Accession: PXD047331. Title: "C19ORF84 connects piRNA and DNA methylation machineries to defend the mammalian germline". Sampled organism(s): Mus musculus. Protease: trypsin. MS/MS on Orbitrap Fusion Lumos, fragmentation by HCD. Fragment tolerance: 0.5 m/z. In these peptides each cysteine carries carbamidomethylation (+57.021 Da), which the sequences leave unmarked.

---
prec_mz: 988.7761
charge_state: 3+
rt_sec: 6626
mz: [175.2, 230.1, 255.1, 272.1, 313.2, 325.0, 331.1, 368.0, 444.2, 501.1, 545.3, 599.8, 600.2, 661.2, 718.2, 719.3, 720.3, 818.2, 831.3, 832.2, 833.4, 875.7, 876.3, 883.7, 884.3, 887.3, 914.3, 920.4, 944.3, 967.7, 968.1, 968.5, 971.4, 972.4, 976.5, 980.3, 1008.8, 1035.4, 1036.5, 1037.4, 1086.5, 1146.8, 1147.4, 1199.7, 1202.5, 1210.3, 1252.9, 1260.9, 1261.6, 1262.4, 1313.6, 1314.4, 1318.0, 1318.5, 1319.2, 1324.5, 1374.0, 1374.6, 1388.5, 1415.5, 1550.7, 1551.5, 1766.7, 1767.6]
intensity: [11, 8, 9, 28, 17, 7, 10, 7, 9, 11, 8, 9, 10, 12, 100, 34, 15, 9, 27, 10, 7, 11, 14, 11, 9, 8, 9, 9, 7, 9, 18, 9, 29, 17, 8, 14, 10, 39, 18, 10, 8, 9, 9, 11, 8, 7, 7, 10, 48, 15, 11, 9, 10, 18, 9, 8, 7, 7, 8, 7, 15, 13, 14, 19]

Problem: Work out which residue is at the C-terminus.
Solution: R, that is, arginine.

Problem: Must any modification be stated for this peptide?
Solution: Yes, the following: oxidation on M18.

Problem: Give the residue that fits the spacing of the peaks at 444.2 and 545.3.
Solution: With a residue mass of 101.0, threonine (T) matches the gap of 101.1.

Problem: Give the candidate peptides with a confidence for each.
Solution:
1. TTQLTQYLHEDGYTDYGM[Oxidation]IGCTQPR (firm)

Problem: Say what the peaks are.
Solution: [(255.1, "y(2)-NH3"), (272.1, "y(2)"), (313.2, "b(3)-H2O"), (331.1, "b(3)"), (444.2, "b(4)"), (501.1, "y(4)"), (545.3, "b(5)"), (661.2, "y(5)"), (718.2, "y(6)"), (719.3, "y(6) iso1"), (818.2, "y(14)²⁺ or b(7)-H2O"), (831.3, "y(7)"), (832.2, "y(7) iso1"), (875.7, "y(15)²⁺"), (883.7, "b(15)²⁺"), (1008.8, "y(17)²⁺"), (1035.4, "y(9)"), (1036.5, "y(9) iso1"), (1086.5, "b(9)"), (1146.8, "y(19)²⁺"), (1210.3, "y(20)²⁺"), (1260.9, "y(21)²⁺"), (1313.6, "y(11) or b(11)-NH3"), (1318.0, "y(22)²⁺"), (1550.7, "b(13)"), (1551.5, "b(13) iso1"), (1766.7, "b(15)")]

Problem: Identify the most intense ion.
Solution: What appears at m/z 718.2 is y(6), namely the last 6 residues (GCTQPR), charge 1+.

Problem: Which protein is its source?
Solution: Pre-mRNA-splicing factor ATP-dependent RNA helicase PRP16 (Dhx38, Q80X98), residues 563 to 587 (not unique: other genes encoding it, 1).

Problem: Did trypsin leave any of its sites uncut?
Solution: It has none.